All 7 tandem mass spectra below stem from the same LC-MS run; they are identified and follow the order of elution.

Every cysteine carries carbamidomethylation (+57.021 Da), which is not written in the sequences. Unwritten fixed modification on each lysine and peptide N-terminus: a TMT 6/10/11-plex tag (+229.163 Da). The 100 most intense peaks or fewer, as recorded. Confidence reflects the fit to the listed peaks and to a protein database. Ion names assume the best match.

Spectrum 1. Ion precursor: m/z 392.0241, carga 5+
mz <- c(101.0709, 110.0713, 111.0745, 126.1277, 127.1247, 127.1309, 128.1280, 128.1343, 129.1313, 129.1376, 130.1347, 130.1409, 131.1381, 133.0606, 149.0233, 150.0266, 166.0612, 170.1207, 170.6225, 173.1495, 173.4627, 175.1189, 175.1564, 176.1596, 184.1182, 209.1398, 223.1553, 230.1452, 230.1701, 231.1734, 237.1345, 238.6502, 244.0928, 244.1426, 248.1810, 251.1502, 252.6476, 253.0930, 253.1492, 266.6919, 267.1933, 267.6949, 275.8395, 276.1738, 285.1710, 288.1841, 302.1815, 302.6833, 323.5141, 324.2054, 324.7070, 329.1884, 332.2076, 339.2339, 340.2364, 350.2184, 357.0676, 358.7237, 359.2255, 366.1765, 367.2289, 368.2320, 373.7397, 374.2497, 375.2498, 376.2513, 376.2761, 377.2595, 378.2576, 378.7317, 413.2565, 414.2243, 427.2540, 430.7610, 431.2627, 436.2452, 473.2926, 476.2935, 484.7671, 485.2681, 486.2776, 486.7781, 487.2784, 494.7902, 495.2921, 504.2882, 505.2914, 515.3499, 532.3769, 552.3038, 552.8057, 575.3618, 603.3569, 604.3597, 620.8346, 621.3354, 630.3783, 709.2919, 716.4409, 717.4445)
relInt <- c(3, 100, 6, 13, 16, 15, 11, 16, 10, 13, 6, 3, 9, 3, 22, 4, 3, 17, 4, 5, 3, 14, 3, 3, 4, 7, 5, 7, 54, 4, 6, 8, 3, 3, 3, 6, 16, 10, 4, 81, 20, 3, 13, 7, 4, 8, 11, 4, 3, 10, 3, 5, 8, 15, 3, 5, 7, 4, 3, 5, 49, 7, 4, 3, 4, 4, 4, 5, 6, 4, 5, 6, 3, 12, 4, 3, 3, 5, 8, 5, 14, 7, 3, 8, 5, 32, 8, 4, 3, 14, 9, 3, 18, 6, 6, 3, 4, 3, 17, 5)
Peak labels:
  175.1189 y(1) +R
  532.3769 y(2) +K
  266.6919 y(2)++
  324.2054 y(3)++ +D
  373.7397 y(4)++ +V
  430.7610 y(5)++ +N
  494.7902 y(6)++ +Q
  552.3038 y(7)++ +D
  620.8346 y(8)++ +H
  414.2243 y(8)+++
  367.2289 b(1) +H
  184.1182 b(1)++
  504.2882 b(2) +H
  252.6476 b(2)++
  603.3569 b(3) +V
  302.1815 b(3)++
  716.4409 b(4) +L
  358.7237 b(4)++
  427.2540 b(5)++ +H
  285.1710 b(5)+++
  484.7671 b(6)++ +D
  323.5141 b(6)+++
  515.3499 y(2)-NH3
  630.3783 y(3)-NH3
  486.2776 b(2)-H2O
  339.2339 a(1)
  476.2935 a(2)
  575.3618 a(3)
  209.1398 internal HV-CO
  223.1553 internal LH-CO
  237.1345 internal HV
  244.0928 internal DQ
  251.1502 internal LH
  253.0930 internal HD
  350.2184 internal HVL
  366.1765 internal LHD
  473.2926 internal DK
  487.2784 internal HVLH
  101.0709 immonium Q
  110.0713 immonium H
  230.1701 tag ion
  126.1277 reporter ion
  127.1247 reporter ion
  127.1309 reporter ion
  128.1280 reporter ion
  128.1343 reporter ion
  129.1313 reporter ion
  129.1376 reporter ion
  130.1347 reporter ion
  130.1409 reporter ion
  131.1381 reporter ion
  111.0745 immonium H 13C
  231.1734 tag ion 13C
  253.1492 b(2)++ 13C
  267.1933 y(2)++ 13C
  267.6949 y(2)++ 13C2
  302.6833 b(3)++ 13C
  324.7070 y(3)++ 13C
  340.2364 a(1) 13C
  359.2255 b(4)++ 13C
  368.2320 b(1) 13C
  431.2627 y(5)++ 13C
  485.2681 b(6)++ 13C
  495.2921 y(6)++ 13C
  505.2914 b(2) 13C
  552.8057 y(7)++ 13C
  604.3597 b(3) 13C
  621.3354 y(8)++ 13C
  717.4445 b(4) 13C
First choice: HHVLHDQNVDKR [high, 99%]
Theoretical neutral mass: 1955.0855 Da; Intensity explained: 81%; Cleavages seen: 11 of 11; Protein's organism: Homo sapiens

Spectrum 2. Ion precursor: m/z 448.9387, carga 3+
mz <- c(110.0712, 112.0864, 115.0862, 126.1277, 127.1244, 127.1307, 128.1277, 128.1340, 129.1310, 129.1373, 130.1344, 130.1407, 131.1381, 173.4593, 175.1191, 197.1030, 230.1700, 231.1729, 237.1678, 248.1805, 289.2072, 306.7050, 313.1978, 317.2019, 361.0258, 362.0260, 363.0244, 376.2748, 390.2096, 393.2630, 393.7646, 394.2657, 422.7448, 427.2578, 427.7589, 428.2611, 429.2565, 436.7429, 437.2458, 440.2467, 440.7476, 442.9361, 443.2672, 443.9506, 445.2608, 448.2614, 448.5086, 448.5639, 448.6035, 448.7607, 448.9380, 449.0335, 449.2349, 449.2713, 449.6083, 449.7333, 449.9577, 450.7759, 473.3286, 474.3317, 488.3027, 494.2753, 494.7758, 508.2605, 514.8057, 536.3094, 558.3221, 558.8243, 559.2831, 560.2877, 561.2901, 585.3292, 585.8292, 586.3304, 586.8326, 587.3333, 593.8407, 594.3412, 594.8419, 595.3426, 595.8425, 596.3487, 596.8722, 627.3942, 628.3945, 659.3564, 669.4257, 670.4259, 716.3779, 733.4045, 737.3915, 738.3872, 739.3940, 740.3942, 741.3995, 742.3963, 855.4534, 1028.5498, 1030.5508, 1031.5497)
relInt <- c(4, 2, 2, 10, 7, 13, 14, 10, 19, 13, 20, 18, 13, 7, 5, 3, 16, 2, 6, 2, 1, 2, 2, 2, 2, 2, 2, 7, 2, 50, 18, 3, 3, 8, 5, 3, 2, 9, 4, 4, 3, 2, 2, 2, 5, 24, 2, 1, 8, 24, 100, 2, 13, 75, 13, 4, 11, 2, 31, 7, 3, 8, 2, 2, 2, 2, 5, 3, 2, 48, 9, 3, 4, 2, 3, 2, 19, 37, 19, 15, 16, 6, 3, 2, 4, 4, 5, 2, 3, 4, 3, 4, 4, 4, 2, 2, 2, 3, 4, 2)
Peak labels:
  376.2748 y(1) +K
  473.3286 y(2) +P
  237.1678 y(2)++
  393.2630 y(5)++ +VGR
  450.7759 y(6)++ +D
  514.8057 y(7)++ +Q
  317.2019 b(1) +S
  445.2608 b(2) +Q
  560.2877 b(3) +D
  659.3564 b(4) +V
  716.3779 b(5) +G
  436.7429 b(6)++ +R
  306.7050 y(3)-NH3++
  669.4257 y(4)-NH3
  855.4534 b(6)-NH3
  289.2072 a(1)
  442.9361 precursor-H2O+++
  443.2672 precursor-NH3+++
  448.9380 precursor+++
  313.1978 internal VGR
  112.0864 immonium R-NH3
  230.1700 tag ion
  126.1277 reporter ion
  127.1244 reporter ion
  127.1307 reporter ion
  128.1277 reporter ion
  128.1340 reporter ion
  129.1310 reporter ion
  129.1373 reporter ion
  130.1344 reporter ion
  130.1407 reporter ion
  131.1381 reporter ion
  231.1729 tag ion 13C
  393.7646 y(5)++ 13C
  394.2657 y(5)++ 13C2
  437.2458 b(6)++ 13C
  449.2713 precursor+++ 13C
  449.6083 precursor+++ 13C2
  474.3317 y(2) 13C
  561.2901 b(3) 13C
  670.4259 y(4)-NH3 13C
First choice: SQDVGRPK [high, 99%]
Theoretical neutral mass: 1343.7927 Da; Intensity explained: 63%; Cleavages seen: 7 of 7; Protein's organism: Homo sapiens

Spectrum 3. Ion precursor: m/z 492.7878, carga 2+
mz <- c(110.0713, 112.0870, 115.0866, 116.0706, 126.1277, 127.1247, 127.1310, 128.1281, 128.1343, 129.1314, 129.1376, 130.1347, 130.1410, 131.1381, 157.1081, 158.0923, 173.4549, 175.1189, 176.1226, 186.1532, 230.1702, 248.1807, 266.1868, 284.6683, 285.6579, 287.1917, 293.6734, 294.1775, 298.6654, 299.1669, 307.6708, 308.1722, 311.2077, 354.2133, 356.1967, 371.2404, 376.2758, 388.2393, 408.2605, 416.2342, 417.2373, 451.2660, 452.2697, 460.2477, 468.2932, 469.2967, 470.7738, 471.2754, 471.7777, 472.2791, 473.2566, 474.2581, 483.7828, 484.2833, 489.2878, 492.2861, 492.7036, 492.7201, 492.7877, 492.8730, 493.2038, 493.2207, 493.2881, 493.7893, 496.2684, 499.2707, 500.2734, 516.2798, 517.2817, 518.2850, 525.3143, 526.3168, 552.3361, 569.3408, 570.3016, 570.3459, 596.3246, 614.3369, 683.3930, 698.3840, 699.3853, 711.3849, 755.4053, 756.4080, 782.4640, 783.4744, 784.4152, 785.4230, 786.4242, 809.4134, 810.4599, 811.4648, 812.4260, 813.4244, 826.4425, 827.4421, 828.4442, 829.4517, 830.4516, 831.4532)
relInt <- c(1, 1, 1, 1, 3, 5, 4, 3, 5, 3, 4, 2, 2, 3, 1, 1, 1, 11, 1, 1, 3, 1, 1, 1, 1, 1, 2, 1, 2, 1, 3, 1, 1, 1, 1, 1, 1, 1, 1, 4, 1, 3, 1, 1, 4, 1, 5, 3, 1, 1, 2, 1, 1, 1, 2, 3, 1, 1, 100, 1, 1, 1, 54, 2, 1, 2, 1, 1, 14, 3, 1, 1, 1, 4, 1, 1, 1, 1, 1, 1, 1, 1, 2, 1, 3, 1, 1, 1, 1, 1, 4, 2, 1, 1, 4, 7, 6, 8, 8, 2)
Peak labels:
  175.1189 y(1) +R
  371.2404 y(3) +PV
  468.2932 y(4) +P
  569.3408 y(5) +T
  698.3840 y(6) +E
  287.1917 b(1) +G
  416.2342 b(2) +E
  517.2817 b(3) +T
  614.3369 b(4) +P
  711.3849 b(5) +P
  810.4599 b(6) +V
  157.1081 y(1)-H2O
  158.0923 y(1)-NH3
  354.2133 y(3)-NH3
  451.2660 y(4)-NH3
  499.2707 b(3)-H2O
  596.3246 b(4)-H2O
  388.2393 a(2)
  489.2878 a(3)
  683.3930 a(5)
  782.4640 a(6)
  483.7828 precursor-H2O++
  492.7877 precursor++
  112.0870 immonium R-NH3
  230.1702 tag ion
  126.1277 reporter ion
  127.1247 reporter ion
  127.1310 reporter ion
  128.1281 reporter ion
  128.1343 reporter ion
  129.1314 reporter ion
  129.1376 reporter ion
  130.1347 reporter ion
  130.1410 reporter ion
  131.1381 reporter ion
  176.1226 y(1) 13C
  417.2373 b(2) 13C
  452.2697 y(4)-NH3 13C
  469.2967 y(4) 13C
  484.2833 precursor-H2O++ 13C
  500.2734 b(3)-H2O 13C
  518.2850 b(3) 13C
  570.3459 y(5) 13C
  699.3853 y(6) 13C
  783.4744 a(6) 13C
  811.4648 b(6) 13C
First choice: GETPPVR [high, 99%]
Theoretical neutral mass: 983.5603 Da; Intensity explained: 61%; Cleavages seen: 6 of 6

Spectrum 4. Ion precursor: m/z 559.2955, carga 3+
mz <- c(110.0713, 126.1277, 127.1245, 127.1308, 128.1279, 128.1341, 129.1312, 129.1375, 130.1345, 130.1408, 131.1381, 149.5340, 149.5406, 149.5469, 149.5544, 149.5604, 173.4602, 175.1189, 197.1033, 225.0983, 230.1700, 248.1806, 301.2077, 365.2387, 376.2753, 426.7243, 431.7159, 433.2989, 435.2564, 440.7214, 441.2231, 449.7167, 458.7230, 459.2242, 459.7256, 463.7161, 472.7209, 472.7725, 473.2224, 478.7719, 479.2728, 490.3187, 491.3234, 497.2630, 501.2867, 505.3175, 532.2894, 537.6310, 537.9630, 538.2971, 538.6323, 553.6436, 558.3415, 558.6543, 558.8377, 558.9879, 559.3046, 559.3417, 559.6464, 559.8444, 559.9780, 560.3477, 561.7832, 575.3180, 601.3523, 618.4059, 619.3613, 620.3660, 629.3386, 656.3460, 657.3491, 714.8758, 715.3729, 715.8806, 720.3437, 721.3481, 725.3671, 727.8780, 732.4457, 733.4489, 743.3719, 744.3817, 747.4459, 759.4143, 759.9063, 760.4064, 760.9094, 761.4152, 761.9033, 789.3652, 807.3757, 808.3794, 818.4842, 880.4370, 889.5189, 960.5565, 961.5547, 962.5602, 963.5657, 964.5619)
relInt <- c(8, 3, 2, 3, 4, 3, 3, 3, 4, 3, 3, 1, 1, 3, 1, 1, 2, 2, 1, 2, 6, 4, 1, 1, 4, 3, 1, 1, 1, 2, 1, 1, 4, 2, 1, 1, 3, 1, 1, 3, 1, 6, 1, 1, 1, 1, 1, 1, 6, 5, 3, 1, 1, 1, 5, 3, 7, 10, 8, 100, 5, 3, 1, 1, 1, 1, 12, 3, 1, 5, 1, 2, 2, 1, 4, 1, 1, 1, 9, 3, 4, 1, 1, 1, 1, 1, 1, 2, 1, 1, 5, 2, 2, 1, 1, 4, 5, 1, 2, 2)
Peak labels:
  376.2753 y(1) +K
  490.3187 y(2) +N
  619.3613 y(3) +E
  732.4457 y(4) +L
  435.2564 y(5)++ +H
  478.7719 y(6)++ +S
  720.3437 b(4)
  807.3757 b(5) +S
  472.7209 b(6)++ +H
  601.3523 y(3)-H2O
  656.3460 b(4)-CH4SO
  789.3652 b(5)-H2O
  880.4370 b(6)-CH4SO
  463.7161 b(6)-H2O++
  537.9630 precursor-CH4SO+++
  110.0713 immonium H
  230.1700 tag ion
  126.1277 reporter ion
  127.1245 reporter ion
  127.1308 reporter ion
  128.1279 reporter ion
  128.1341 reporter ion
  129.1312 reporter ion
  129.1375 reporter ion
  130.1345 reporter ion
  130.1408 reporter ion
  131.1381 reporter ion
  473.2224 b(6)++ 13C
  479.2728 y(6)++ 13C
  491.3234 y(2) 13C
  538.2971 precursor-CH4SO+++ 13C
  538.6323 precursor-CH4SO+++ 13C2
  620.3660 y(3) 13C
  657.3491 b(4)-CH4SO 13C
  721.3481 b(4) 13C
  733.4489 y(4) 13C
  808.3794 b(5) 13C
First choice: DM[Oxidation]LDSHLENK [high, 99%]
Theoretical neutral mass: 1674.8653 Da; Intensity explained: 36%; Cleavages seen: 6 of 9; Protein's organism: Homo sapiens

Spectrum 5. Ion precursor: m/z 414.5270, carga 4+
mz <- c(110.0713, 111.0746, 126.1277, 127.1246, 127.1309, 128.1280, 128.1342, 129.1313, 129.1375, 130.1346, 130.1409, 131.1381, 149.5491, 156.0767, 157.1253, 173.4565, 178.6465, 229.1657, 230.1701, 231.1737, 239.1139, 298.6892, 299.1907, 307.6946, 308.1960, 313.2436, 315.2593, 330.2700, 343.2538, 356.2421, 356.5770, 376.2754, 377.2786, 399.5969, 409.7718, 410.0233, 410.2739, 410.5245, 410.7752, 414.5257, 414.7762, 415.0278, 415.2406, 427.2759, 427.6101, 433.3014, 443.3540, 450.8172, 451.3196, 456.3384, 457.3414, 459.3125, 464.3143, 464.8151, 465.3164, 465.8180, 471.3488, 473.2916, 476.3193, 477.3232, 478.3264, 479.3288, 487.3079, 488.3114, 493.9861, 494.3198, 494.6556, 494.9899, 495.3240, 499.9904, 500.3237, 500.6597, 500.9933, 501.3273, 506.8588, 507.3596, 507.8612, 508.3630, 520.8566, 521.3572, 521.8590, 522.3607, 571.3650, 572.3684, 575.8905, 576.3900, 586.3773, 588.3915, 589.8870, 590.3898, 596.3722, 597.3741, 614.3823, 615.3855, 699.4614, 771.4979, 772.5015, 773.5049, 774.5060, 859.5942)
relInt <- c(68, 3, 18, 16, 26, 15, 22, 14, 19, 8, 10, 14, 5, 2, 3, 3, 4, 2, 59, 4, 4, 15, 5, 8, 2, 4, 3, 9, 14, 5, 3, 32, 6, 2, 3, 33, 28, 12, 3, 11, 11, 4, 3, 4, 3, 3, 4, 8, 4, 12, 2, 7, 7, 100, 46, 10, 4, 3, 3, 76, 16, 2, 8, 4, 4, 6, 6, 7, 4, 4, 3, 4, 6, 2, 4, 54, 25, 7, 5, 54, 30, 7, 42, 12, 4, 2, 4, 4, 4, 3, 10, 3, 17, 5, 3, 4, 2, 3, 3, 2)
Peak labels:
  376.2754 y(1) +K
  477.3232 y(2) +T
  614.3823 y(3) +H
  307.6946 y(3)++
  343.2538 b(1) +L
  456.3384 b(2) +I
  571.3650 b(3) +D
  464.8151 b(4)++ +K
  521.3572 b(5)++ +I
  589.8870 b(6)++ +H
  427.2759 b(7)+++ +T
  459.3125 y(2)-H2O
  596.3722 y(3)-H2O
  298.6892 y(3)-H2O++
  315.2593 a(1)
  410.0233 precursor-H2O++++
  410.2739 precursor-NH3++++
  414.5257 precursor++++
  239.1139 internal HT
  443.3540 internal KI-CO
  471.3488 internal KI
  473.2916 internal DK
  586.3773 internal IDK
  699.4614 internal IDKI
  110.0713 immonium H
  230.1701 tag ion
  126.1277 reporter ion
  127.1246 reporter ion
  127.1309 reporter ion
  128.1280 reporter ion
  128.1342 reporter ion
  129.1313 reporter ion
  129.1375 reporter ion
  130.1346 reporter ion
  130.1409 reporter ion
  131.1381 reporter ion
  111.0746 immonium H 13C
  231.1737 tag ion 13C
  299.1907 y(3)-H2O++ 13C
  308.1960 y(3)++ 13C
  377.2786 y(1) 13C
  410.5245 precursor-NH3++++ 13C
  410.7752 precursor-NH3++++ 13C2
  414.7762 precursor++++ 13C
  415.0278 precursor++++ 13C2
  427.6101 b(7)+++ 13C
  457.3414 b(2) 13C
  465.3164 b(4)++ 13C
  465.8180 b(4)++ 13C2
  478.3264 y(2) 13C
  479.3288 y(2) 13C2
  521.8590 b(5)++ 13C
  522.3607 b(5)++ 13C2
  572.3684 b(3) 13C
  590.3898 b(6)++ 13C
  597.3741 y(3)-H2O 13C
  615.3855 y(3) 13C
First choice: LIDKIHTK [high, 99%]
Theoretical neutral mass: 1654.0750 Da; Intensity explained: 80%; Cleavages seen: 7 of 7; Protein's organism: Homo sapiens

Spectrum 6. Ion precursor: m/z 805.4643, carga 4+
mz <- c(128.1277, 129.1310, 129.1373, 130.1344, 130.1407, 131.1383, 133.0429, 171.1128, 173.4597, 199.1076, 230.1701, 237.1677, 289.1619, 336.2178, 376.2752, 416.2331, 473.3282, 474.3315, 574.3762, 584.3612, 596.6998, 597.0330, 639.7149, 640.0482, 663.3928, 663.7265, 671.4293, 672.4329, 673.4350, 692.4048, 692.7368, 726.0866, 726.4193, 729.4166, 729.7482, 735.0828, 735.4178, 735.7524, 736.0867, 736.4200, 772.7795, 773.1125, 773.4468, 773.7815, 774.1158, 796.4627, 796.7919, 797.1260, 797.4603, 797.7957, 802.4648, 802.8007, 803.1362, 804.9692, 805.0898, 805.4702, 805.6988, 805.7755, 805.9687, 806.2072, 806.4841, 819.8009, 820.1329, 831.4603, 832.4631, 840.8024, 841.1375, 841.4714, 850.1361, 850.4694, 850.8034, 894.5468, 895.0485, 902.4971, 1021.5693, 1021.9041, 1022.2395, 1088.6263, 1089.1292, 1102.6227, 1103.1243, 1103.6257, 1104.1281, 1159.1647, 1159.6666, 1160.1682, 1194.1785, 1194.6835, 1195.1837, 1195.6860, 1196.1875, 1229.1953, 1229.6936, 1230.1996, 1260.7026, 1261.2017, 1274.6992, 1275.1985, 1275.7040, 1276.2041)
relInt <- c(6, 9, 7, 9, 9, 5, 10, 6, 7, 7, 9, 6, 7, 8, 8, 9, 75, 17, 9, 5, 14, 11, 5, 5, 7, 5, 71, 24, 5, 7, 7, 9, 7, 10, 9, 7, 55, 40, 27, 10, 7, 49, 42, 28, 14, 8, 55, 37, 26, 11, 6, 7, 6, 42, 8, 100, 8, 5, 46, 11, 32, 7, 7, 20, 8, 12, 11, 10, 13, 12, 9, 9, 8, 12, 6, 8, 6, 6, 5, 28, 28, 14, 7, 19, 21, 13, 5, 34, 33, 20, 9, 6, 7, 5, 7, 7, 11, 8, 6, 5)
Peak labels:
  376.2752 y(1) +K
  473.3282 y(2) +P
  237.1677 y(2)++
  574.3762 y(3) +T
  671.4293 y(4) +P
  336.2178 y(4)++
  831.4603 y(5) +C
  416.2331 y(5)++
  902.4971 y(6) +A
  894.5468 b(10)++
  596.6998 b(10)+++
  639.7149 b(11)+++ +E
  663.3928 b(12)+++ +A
  692.4048 b(13)+++ +S
  1102.6227 b(14)++ +E
  735.4178 b(14)+++
  1159.1647 b(15)++ +L
  773.1125 b(15)+++
  1194.6835 b(16)++ +A
  796.7919 b(16)+++
  1274.6992 b(17)++ +C
  850.1361 b(17)+++
  171.1128 internal PT-CO
  199.1076 internal PT
  133.0429 immonium C(cam)
  230.1701 tag ion
  128.1277 reporter ion
  129.1310 reporter ion
  129.1373 reporter ion
  130.1344 reporter ion
  130.1407 reporter ion
  131.1383 reporter ion
  474.3315 y(2) 13C
  597.0330 b(10)+++ 13C
  640.0482 b(11)+++ 13C
  663.7265 b(12)+++ 13C
  672.4329 y(4) 13C
  673.4350 y(4) 13C2
  692.7368 b(13)+++ 13C
  735.7524 b(14)+++ 13C
  736.0867 b(14)+++ 13C2
  736.4200 b(14)+++ 13C3
  773.4468 b(15)+++ 13C
  773.7815 b(15)+++ 13C2
  774.1158 b(15)+++ 13C3
  797.1260 b(16)+++ 13C
  797.4603 b(16)+++ 13C2
  797.7957 b(16)+++ 13C3
  832.4631 y(5) 13C
  850.4694 b(17)+++ 13C
  850.8034 b(17)+++ 13C2
  895.0485 b(10)++ 13C
  1103.1243 b(14)++ 13C
  1103.6257 b(14)++ 13C2
  1104.1281 b(14)++ 13C3
  1159.6666 b(15)++ 13C
  1160.1682 b(15)++ 13C2
  1195.1837 b(16)++ 13C
  1195.6860 b(16)++ 13C2
  1196.1875 b(16)++ 13C3
  1275.1985 b(17)++ 13C
  1275.7040 b(17)++ 13C2
  1276.2041 b(17)++ 13C3
First choice: KLQELSSKADEASELACPTPK [fairly high, 90%]
Theoretical neutral mass: 3217.8040 Da; Intensity explained: 71%; Cleavages seen: 11 of 20; Protein's organism: Homo sapiens

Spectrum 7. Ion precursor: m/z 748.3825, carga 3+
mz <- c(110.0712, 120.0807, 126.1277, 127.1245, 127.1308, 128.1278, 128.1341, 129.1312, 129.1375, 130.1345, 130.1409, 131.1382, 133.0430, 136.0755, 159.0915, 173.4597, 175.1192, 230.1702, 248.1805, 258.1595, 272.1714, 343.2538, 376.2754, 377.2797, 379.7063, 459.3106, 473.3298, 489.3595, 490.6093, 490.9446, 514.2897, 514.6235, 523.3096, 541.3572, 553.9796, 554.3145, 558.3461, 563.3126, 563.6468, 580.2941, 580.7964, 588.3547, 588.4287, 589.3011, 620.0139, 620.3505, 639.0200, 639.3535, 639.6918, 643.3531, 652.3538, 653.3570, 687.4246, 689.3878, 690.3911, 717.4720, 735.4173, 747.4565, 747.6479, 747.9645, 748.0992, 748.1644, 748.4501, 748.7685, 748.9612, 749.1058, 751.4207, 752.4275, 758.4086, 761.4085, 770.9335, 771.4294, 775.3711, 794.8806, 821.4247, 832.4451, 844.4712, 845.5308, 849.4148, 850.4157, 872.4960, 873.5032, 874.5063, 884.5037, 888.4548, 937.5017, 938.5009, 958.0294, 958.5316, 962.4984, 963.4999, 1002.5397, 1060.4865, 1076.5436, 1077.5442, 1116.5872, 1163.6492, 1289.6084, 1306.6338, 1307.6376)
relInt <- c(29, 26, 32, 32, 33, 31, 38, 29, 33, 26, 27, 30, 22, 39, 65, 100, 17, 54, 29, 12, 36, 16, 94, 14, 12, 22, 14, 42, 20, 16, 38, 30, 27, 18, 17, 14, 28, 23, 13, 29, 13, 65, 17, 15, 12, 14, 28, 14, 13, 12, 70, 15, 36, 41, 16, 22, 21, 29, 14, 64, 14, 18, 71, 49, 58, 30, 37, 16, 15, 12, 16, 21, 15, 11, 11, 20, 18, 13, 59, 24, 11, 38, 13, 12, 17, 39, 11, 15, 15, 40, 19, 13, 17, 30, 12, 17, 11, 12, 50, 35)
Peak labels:
  376.2754 y(1) +K
  523.3096 y(2) +M[Oxidation]
  652.3538 y(3) +E
  751.4207 y(4) +V
  937.5017 y(5) +W
  343.2538 b(1) +L
  558.3461 b(3) +SQ
  689.3878 b(4) +M
  849.4148 b(5) +C
  962.4984 b(6) +L
  1076.5436 b(7) +N
  1306.6338 b(9) +TE
  459.3106 y(2)-CH4SO
  588.3547 y(3)-CH4SO
  687.4246 y(4)-CH4SO
  873.5032 y(5)-CH4SO
  1002.5397 y(6)-CH4SO
  1289.6084 b(9)-NH3
  821.4247 a(5)
  133.0430 immonium C(cam)
  159.0915 immonium W
  230.1702 tag ion
  126.1277 reporter ion
  127.1245 reporter ion
  127.1308 reporter ion
  128.1278 reporter ion
  128.1341 reporter ion
  129.1312 reporter ion
  129.1375 reporter ion
  130.1345 reporter ion
  130.1409 reporter ion
  131.1382 reporter ion
  377.2797 y(1) 13C
  653.3570 y(3) 13C
  690.3911 b(4) 13C
  752.4275 y(4) 13C
  850.4157 b(5) 13C
  874.5063 y(5)-CH4SO 13C
  938.5009 y(5) 13C
  963.4999 b(6) 13C
  1077.5442 b(7) 13C
  1307.6376 b(9) 13C
First choice: LSQMCLNTEWVEM[Oxidation]K [high, 99%]
Theoretical neutral mass: 2242.1202 Da; Intensity explained: 50%; Cleavages seen: 11 of 13; Protein's organism: Homo sapiens

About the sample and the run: Organism(s): Homo sapiens. Experimental condition: material: sperm from semen; clinical group: normal. Proteins were digested with trypsin. For these measurements the instrument was Orbitrap Fusion and fragmentation was done by HCD.